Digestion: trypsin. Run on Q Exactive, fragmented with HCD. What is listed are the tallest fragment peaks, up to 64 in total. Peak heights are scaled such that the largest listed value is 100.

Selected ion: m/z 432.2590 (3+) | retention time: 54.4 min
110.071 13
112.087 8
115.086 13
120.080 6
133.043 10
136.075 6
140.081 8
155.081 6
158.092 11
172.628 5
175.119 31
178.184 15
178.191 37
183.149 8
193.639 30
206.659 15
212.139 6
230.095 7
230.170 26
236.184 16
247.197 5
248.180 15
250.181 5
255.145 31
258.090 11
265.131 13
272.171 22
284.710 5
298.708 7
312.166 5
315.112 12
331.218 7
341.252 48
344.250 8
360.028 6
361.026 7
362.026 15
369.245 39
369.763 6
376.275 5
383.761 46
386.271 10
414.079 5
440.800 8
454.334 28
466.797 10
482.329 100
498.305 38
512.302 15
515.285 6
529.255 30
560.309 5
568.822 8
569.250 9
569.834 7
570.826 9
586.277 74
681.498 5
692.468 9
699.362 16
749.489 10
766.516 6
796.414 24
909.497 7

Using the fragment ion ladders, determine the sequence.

The precursor ion (m/z 432.2590, charge 3+) has a neutral mass of 1293.755 Da.

y series | from C-terminus | start H2O + H+ (19.018):
y1 175.119: +156.101 = R
y2 272.171: +97.052 = P
y4 529.255: +257.084 = a gap that fits C(+57.02) + P, or E + Q (order open)
y5 586.277: +57.022 = G
y6 699.362: +113.085 = L/I
y7 796.414: +97.052 = P
y8 909.497: +113.083 = L/I
MH+ - last y ion: 385.27 = R with the terminal +229.16

The b ladder begins at 1.007 (a proton) and is read from the N-terminus:
b1 386.271: +385.264 = R with the terminal +229.16
b ion 766.516: +380.245 = residues left unassigned

Putting the steps together: [TMT6plex]-RLPLG<257.084>PR. This is not a full sequence. I and L are not distinguished.

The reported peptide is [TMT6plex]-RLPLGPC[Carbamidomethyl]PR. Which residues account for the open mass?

257.084 = PC[Carbamidomethyl] (calculated 257.083)
Total: 1293.754 Da calculated, 1293.755 Da from the precursor.

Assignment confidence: 0.99
Labelled peaks: 482.329 b2-NH3, 586.277 y5, 383.761 b5++, 175.119 y1, 255.145 y2-NH3, 193.639 b1++, 529.255 y4, 230.170 cleaved tag, 796.414 y7, 272.171 y2, 699.362 y6, 512.302 b7++, 265.131 y4++, 315.112 GPC[Carbamidomethyl] internal, 158.092 y1-NH3, 258.090 PC[Carbamidomethyl] internal, 133.043 imm. C(cam), 386.271 b1, 749.489 b5-NH3, 569.250 y5-NH3, 692.468 b4-NH3, 112.087 imm. R-NH3, 909.497 y8, 298.708 b3++, 230.095 PC[Carbamidomethyl]-CO internal, 155.081 GP internal, 766.516 b5, 250.181 b2++